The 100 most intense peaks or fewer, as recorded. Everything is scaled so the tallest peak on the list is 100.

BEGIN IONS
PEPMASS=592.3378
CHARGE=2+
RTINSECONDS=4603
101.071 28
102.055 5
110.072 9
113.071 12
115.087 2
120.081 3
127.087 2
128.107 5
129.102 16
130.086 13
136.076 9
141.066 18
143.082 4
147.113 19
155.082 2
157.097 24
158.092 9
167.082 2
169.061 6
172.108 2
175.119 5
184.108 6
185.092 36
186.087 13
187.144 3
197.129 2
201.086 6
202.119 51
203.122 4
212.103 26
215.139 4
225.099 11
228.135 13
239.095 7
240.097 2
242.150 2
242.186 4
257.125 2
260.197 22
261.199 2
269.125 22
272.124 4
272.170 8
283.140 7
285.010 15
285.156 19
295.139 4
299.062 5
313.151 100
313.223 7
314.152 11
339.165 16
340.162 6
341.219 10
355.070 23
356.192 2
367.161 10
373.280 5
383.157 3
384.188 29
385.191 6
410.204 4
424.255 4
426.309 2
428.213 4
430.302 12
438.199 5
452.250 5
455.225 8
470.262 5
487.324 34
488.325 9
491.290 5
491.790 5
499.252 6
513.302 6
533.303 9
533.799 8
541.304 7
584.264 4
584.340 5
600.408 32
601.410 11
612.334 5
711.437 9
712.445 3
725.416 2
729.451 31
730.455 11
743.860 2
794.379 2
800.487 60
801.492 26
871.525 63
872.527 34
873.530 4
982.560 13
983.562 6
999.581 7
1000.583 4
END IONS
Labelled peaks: 101.071 -> Q immonium, 102.055 -> E immonium, 115.087 -> int. AA-CO, 129.102 -> y1-H2O, 130.086 -> y1-NH3, 143.082 -> int. AA, 147.113 -> y1, 157.097 -> a2, 158.092 -> int. GQ-CO, 167.082 -> b2-H2O, 185.092 -> b2, 186.087 -> int. GQ, 201.086 -> int. AE, 228.135 -> int. LGG, 242.186 -> y2-H2O, 257.125 -> int. GQA, 260.197 -> y2, 261.199 -> y2 isotope, 272.124 -> int. AAE, 285.156 -> a3, 295.139 -> b3-H2O, 313.151 -> b3, 314.152 -> b3 isotope, 341.219 -> int. LGGL, 356.192 -> a4, 367.161 -> b4-NH3, 373.280 -> y3, 384.188 -> b4, 385.191 -> b4 isotope, 430.302 -> y4, 438.199 -> b5-NH3, 455.225 -> b5, 487.324 -> y5, 488.325 -> y5 isotope, 491.290 -> y10-H2O++, 491.790 -> y10-H2O++ isotope, 584.264 -> b6, 600.408 -> y6, 601.410 -> y6 isotope, 711.437 -> y7-H2O, 712.445 -> y7-H2O isotope, 729.451 -> y7, 730.455 -> y7 isotope, 800.487 -> y8, 801.492 -> y8 isotope, 871.525 -> y9, 872.527 -> y9 isotope, 873.530 -> y9 2nd isotope, 982.560 -> y10-NH3, 983.562 -> y10-NH3 isotope, 999.581 -> y10, 1000.583 -> y10 isotope
ID: [+26.0157]-TGQAAELGGLLK (fairly high)
Calculated mass: 1182.6608 Da
Precursor error: +0.2 ppm
Cleavages seen: 10 of 11
Protein: 26S proteasome non-ATPase regulatory subunit 11 (PSMD11, O00231)
Position in protein: 60-71
Order not fixed by the main ion series: T1-G2

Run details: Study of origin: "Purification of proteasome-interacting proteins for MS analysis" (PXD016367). Derived from Homo sapiens. Experimental condition: strain: HCT116; material: cells; genotype: PSMD6-EGFP-3xFLAG knock-in (homozygous); treatment: formaldehyde cross-linking 0.2%; extract: anti-FLAG pull-down, FLAG peptide elution. Protease used: trypsin. Mass spectrometer: Q Exactive. Fragmentation method: HCD.